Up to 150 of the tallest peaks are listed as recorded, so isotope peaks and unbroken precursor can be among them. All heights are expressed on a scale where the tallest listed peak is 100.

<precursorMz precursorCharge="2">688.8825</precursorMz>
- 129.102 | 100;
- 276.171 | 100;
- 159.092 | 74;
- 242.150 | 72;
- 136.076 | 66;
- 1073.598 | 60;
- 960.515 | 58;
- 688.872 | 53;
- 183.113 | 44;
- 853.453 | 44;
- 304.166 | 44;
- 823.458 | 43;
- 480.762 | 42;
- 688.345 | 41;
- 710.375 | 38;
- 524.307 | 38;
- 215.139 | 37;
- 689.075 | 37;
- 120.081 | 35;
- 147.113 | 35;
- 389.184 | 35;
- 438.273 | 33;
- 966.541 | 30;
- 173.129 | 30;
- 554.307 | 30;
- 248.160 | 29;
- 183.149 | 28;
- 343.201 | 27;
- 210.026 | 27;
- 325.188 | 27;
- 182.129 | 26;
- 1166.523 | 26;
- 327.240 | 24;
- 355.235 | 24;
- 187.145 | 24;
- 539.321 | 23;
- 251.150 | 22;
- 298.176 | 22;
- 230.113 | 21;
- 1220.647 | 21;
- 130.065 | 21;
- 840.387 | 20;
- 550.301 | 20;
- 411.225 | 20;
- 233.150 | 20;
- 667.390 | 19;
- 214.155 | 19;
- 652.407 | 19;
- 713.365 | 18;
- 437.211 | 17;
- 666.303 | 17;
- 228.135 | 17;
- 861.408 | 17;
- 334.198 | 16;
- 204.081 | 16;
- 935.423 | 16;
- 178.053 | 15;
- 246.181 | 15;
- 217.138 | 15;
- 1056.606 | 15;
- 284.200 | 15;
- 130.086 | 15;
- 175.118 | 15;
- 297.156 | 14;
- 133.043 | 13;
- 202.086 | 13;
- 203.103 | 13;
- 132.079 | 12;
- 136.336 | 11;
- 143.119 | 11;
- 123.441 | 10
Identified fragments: {"120.08": "immonium F", "129.10": "a1", "130.09": "y1-NH3", "136.08": "immonium Y", "147.11": "y1", "248.16": "y2", "251.15": "int(LH)", "276.17": "a2", "304.17": "b2", "334.20": "b5++", "411.23": "y3", "437.21": "int(HLAD)", "480.76": "y8++", "524.31": "y4", "554.31": "b4", "667.39": "b5", "710.38": "y6", "823.46": "y7", "853.45": "b7", "960.52": "y8", "966.54": "b8", "1073.60": "y9"}
Likeliest peptide: [+57.0215]-VFLHLADIYTK [uncertain, 60%]; something else [uncertain, 40%]
Neutral mass: 1375.750 Da

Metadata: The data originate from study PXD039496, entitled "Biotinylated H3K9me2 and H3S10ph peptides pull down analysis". The sample is from Mus musculus. Conditions of this sample: strain: EGFP-SSC cell line; material: spermatogonial stem cell lysate; treatment: H3K9me2 peptide bait; time: 48 h differentiation co-culture; extract: biotin-streptavidin peptide pull-down, on-bead digest. The protease here was trypsin. For these measurements the instrument was Orbitrap Fusion Lumos. Multiply charged fragments may be listed at their singly charged m/z, since the data were charge-deconvoluted.